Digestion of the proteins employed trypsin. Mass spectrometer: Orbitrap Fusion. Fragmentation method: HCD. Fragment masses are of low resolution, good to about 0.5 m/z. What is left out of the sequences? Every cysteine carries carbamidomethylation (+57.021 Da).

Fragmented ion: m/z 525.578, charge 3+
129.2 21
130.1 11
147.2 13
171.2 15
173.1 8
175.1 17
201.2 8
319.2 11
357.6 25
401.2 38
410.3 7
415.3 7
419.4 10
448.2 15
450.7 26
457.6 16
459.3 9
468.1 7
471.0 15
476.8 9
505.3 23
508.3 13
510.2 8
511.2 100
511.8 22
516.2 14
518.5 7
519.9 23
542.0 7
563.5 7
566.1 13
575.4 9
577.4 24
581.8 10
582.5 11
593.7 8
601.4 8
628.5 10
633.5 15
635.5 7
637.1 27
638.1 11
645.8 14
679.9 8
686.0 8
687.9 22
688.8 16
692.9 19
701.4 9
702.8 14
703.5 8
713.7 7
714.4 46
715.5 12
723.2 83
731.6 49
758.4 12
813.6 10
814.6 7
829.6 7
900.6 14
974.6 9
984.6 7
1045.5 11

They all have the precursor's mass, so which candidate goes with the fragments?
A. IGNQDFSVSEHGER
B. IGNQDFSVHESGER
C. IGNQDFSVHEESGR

Answer: C
Match counts for b and y ions: 11 for A, 13 for B and 15 for C.

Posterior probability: 99%
What each peak is:
* 175.1 = y1
* 319.2 = y3
* 448.2 = y4
* 577.4 = y5
* 714.4 = y6
* 813.6 = y7
* 900.6 = y8
* 450.7 = y8^2
* 581.8 = y10^2
* 645.8 = y11^2
* 702.8 = y12^2
* 731.6 = y13^2
* 171.2 = b2
* 510.2 = b5-18
* 511.2 = b5-17
* 519.9 = precursor-18^3
* 715.5 = y6 13C